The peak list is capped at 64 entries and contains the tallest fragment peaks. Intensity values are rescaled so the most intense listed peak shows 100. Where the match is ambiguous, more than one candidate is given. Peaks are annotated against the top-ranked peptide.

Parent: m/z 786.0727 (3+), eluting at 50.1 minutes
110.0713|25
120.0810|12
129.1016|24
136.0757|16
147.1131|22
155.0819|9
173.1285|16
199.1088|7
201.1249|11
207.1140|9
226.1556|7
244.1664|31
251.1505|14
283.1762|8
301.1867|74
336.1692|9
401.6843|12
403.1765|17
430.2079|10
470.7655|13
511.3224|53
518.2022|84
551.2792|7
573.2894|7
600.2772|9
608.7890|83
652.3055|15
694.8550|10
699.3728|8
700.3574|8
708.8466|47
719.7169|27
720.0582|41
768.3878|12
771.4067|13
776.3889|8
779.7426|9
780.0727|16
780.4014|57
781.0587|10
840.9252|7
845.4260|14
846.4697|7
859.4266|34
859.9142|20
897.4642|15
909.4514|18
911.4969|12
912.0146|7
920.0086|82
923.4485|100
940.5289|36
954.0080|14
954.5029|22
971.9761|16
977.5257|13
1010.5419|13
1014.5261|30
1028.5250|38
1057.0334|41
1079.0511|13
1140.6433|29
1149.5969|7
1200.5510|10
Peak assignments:
  147.1131 y1
  244.1664 y2
  301.1867 y3
  511.3224 y5
  940.5289 y9
  470.7655 y9++
  1140.6433 y11
  920.0086 y17++
  977.5257 y18++
  403.1765 b3
  518.2022 b4
  401.6843 b6++
  551.2792 b9++
  608.7890 b10++
  652.3055 b11++
  708.8466 b12++
  859.4266 b15++
  923.4485 b16++
  971.9761 b17++
  1028.5250 b18++
  1057.0334 b19++
  129.1016 y1-H2O
  226.1556 y2-H2O
  283.1762 y3-H2O
  911.4969 y17-NH3++
  600.2772 b10-NH3++
  780.0727 parent-H2O+++
  780.4014 parent-NH3+++
  155.0819 internal PG
  173.1285 internal VT-CO
  201.1249 internal VT
  430.2079 internal PGFQ
  120.0810 F immonium
Matches:
#1 RMDDQRVTVN(deam)SLPGFQPIGPK: 0.98
Formula: C102H166N30O32S | Theoretical neutral mass: 2355.2005 Da | Explained intensity: 71% | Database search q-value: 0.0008 | Organism: Mus musculus | Measured neutral mass: 2355.196 Da | Order taken from the database: R1-D3, Q5-R6, V7-V9, P13-F15

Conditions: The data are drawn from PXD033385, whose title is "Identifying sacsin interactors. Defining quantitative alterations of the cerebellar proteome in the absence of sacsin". The study's record names Homo sapiens and Mus musculus. The sample: strain: C57BL/6; material: cerebellum; genotype: Sacs knockout; extract: whole tissue lysate (8 M urea); method: Orbitrap Exploris 480. The protease used was trypsin. Precursor fragmentation: HCD.